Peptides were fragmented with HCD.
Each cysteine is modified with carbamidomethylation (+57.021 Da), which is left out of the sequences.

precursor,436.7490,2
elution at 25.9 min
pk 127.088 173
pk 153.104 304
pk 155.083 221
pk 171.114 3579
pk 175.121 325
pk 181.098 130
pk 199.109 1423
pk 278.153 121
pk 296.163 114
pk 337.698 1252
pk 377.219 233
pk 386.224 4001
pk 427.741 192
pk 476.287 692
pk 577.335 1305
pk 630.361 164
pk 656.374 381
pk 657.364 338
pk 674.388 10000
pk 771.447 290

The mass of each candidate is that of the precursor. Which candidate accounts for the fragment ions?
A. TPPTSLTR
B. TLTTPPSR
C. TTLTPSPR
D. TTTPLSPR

A. b and y ions with a match: 9 for A, 3 for B, 3 for C and 3 for D.

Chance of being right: 0.99
Annotation:
ion	m/z
a2	171.114
y1	175.121
b2-H2O	181.098
b2	199.109
b3-H2O	278.153
b3	296.163
y6++	337.698
y7-H2O++	377.219
y7++	386.224
precursor-H2O++	427.741
y4	476.287
y5	577.335
y6-H2O	656.374
y6-NH3	657.364
y6	674.388
y7	771.447